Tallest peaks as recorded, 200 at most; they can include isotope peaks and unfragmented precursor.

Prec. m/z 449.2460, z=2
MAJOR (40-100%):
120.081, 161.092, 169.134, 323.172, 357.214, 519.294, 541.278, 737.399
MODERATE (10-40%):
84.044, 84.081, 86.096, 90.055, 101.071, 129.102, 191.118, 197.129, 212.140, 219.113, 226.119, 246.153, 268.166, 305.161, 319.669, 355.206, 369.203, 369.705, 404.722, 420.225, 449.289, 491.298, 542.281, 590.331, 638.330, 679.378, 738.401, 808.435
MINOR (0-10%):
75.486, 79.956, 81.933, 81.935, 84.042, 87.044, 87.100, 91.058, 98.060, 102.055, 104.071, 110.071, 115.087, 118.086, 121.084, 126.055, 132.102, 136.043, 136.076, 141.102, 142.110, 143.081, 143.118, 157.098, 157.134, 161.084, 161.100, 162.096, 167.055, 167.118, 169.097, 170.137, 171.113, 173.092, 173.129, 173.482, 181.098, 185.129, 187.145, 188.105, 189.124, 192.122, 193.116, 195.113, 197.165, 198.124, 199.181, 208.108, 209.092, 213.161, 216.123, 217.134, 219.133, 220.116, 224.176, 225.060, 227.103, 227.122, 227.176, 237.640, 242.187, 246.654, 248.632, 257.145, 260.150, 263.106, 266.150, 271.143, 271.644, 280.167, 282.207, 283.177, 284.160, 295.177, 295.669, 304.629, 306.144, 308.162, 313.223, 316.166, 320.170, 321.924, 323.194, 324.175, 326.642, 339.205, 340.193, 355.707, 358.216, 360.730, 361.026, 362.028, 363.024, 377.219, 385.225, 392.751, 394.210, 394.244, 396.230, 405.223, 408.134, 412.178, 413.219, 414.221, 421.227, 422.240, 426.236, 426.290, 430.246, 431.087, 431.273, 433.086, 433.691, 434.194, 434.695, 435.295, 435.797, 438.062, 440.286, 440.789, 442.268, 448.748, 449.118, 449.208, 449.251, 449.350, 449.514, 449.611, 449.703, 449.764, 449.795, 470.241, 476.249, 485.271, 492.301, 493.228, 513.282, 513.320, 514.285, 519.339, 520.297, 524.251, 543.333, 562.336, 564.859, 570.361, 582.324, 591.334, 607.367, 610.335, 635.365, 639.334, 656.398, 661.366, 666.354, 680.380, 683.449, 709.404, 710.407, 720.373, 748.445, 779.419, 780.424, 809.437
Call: FAPPQPVAA (confidence 99%)
Theoretical neutral mass: 896.4756 Da
Error: +2.1 ppm
Matched intensity: 54%
Bonds covered: 7 of 8
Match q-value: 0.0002
Protein match: mRNA decay activator protein ZFP36 (ZFP36, P26651)
Position in protein: 304-312
Organism: Homo sapiens
Precursor neutral mass: 896.477 Da
Explained peaks: 84.044 (Imm-Q-NH3); 90.055 (y1); 91.058 (y1 isotope); 101.071 (Imm-Q); 120.081 (Imm-F); 121.084 (Imm-F isotope); 143.081 (y2-H2O); 161.092 (y2); 162.096 (y2 isotope); 191.118 (a2); 192.122 (a2 isotope); 219.113 (b2); 220.116 (b2 isotope); 266.150 (internal-APP); 268.166 (internal-PVA); 316.166 (b3); 323.172 (internal-PPQ); 324.175 (internal-PPQ isotope); 339.205 (y4-H2O); 357.214 (y4); 358.216 (y4 isotope); 385.225 (a4); 394.210 (internal-APPQ); 413.219 (b4); 414.221 (b4 isotope); 420.225 (internal-PPQP); 421.227 (internal-PPQP isotope); 422.240 (internal-PQPV); 485.271 (y5); 513.282 (a5); 514.285 (a5 isotope); 519.294 (internal-PPQPV); 520.297 (internal-PPQPV isotope); 524.251 (b5-NH3); 541.278 (b5); 542.281 (b5 isotope); 582.324 (y6); 590.331 (internal-PPQPVA); 591.334 (internal-PPQPVA isotope); 610.335 (a6); 638.330 (b6); 639.334 (b6 isotope); 679.378 (y7); 680.380 (y7 isotope); 709.404 (a7); 710.407 (a7 isotope); 720.373 (b7-NH3); 737.399 (b7); 738.401 (b7 isotope); 808.435 (b8); 809.437 (b8 isotope)
Likely also present: KLAEKLPV [z=2] - 118.086 (y1); 242.187 (b2); 313.223 (b3); 442.268 (b4); 570.361 (b5); 656.398 (y6); 683.449 (b6)

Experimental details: Organism: Homo sapiens. Experimental condition: run type: fraction series; strain: SK-N-MC expressing HLA-A*02:01; material: cells; health: Ewing sarcoma; treatment: interferon gamma; dose: 100 IU/mL; time: 24 h; extract: HLA class I peptides (bb7.2 immunoprecipitation); fraction: 4. Was there a digestion step? No, the peptides were measured without protease treatment. These are HCD spectra acquired on Orbitrap Fusion.